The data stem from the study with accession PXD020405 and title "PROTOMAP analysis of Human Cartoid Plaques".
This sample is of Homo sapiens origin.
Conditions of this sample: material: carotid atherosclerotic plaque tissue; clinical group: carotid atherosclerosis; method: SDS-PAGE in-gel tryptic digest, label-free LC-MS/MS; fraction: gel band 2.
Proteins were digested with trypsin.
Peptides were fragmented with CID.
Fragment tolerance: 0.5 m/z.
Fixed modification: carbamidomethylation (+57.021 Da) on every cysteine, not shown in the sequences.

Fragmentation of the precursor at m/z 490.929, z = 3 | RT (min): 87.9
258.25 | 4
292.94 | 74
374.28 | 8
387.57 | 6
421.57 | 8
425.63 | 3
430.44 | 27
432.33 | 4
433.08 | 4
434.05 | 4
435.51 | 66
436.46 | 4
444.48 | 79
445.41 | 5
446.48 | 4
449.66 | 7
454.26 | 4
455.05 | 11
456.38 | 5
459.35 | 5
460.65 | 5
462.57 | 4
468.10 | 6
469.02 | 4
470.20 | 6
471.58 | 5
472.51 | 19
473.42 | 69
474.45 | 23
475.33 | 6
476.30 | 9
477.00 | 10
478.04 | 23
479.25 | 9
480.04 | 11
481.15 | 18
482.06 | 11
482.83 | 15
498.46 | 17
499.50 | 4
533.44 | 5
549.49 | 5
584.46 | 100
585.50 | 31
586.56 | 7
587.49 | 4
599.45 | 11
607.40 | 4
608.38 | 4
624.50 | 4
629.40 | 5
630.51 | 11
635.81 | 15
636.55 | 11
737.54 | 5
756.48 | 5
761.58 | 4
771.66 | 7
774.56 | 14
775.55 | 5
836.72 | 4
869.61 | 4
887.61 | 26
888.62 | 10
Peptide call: SLGPGTCTLPLAQR - 90%
Molecular formula: C62H107N19O20S; Share of listed intensity explained: 49%; Backbone bonds with an ion: 6 of 13; Source protein: Latent-transforming growth factor beta-binding protein 2 (LTBP2, Q14767); Location: 677-690; Measured neutral mass: 1469.765 Da
Ions assigned: b3 at 258.25, y5++ at 292.94, y3 at 374.28, b9-H2O++ at 435.51, b9++ at 444.48, y8++ at 480.04, y5 at 584.46, y5 13C at 585.50, y12++ at 635.81, b8 at 774.56, b8 13C at 775.55, b9 at 887.61, b9 13C at 888.62